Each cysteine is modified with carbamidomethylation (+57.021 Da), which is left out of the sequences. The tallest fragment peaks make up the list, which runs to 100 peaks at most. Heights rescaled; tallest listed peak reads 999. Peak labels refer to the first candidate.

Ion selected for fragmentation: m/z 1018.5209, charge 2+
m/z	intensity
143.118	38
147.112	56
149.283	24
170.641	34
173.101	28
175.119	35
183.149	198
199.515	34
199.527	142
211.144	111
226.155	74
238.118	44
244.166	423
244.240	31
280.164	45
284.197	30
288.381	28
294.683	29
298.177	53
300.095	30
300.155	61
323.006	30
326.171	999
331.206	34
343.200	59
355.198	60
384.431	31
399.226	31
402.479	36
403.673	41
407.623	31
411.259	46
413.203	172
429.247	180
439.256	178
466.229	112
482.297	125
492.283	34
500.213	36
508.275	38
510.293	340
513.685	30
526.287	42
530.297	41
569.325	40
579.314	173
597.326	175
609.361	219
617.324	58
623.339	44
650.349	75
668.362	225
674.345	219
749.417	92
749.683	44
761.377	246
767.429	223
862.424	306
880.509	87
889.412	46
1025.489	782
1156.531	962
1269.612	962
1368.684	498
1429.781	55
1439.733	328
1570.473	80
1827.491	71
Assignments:
y1+ 147.112
y2+ 244.166
y4+ 429.247
y5+ 530.297
y6+ 617.324
y7+ 674.345
y8+ 761.377
y9+ 862.424
y10+ 1025.489
y11+ 1156.531
y12+ 1269.612
y13+ 1368.684
b6+ 597.326
b7+ 668.362
b8+ 767.429
b9+ 880.509
y2-H2O+ 226.155
y3-NH3+ 355.198
b3-H2O+ 238.118
b5-H2O+ 466.229
b6-H2O+ 579.314
b7-H2O+ 650.349
b8-H2O+ 749.417
a6+ 569.325
int. PL-CO 183.149
int. PL 211.144
int. SPL-H2O 280.164
int. LAV 284.197
int. SPL 298.177
int. DLA 300.155
int. PLD 326.171
int. DLAV 399.226
int. SPLD 413.203
int. PLDL 439.256
int. PLDLA 510.293
int. PLDLAV 609.361
Candidate: ASPLDLAVIMYTSGSTGQPK
Estimated probability: 0.99
Next best: none
Formula: C89H146N22O30S
Mass error: -1.2 ppm
Intensity explained: 83%
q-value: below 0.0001
Protein: long-chain-fatty-acid--CoA ligase (A0A3Q0KJU6)
Position in protein: 297-316
Organism: Schistosoma mansoni
Measured neutral mass: 2035.027 Da

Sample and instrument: Organism of origin: Schistosoma mansoni. Conditions of this sample: material: esophageal fragment; time: adult, 45 days after mouse infection. For digestion, trypsin was used.